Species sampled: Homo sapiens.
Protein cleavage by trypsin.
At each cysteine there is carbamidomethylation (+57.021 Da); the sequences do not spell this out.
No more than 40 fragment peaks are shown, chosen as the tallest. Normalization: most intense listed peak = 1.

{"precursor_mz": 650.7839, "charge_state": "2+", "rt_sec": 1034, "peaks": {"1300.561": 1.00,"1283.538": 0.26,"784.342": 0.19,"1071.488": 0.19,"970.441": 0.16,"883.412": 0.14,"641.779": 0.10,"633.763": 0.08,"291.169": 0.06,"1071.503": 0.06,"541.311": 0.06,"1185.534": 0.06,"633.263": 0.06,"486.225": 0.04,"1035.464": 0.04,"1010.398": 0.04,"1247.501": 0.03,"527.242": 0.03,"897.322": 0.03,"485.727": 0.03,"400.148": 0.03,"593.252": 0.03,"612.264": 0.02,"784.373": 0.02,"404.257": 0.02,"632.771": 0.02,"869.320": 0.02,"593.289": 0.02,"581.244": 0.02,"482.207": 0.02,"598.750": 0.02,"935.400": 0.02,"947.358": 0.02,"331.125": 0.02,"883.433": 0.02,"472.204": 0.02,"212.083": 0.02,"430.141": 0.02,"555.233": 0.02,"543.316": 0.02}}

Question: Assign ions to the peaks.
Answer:
* 291.169 = y_3
* 331.125 = b_3
* 400.148 = b_4-H2O
* 404.257 = y_4
* 430.141 = SVY(ph) internal
* 485.727 = y_8²⁺
* 527.242 = y_9-H2O²⁺
* 541.311 = y_5
* 593.252 = VY(ph)HI internal
* 641.779 = parent-H2O²⁺
* 784.342 = y_6
* 869.320 = a_7
* 883.412 = y_7
* 897.322 = b_7
* 970.441 = y_8
* 1010.398 = b_8
* 1071.488 = y_9
* 1185.534 = y_10
* 1300.561 = parent

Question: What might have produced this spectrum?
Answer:
#1 DNTSVY(ph)HISGK | 99%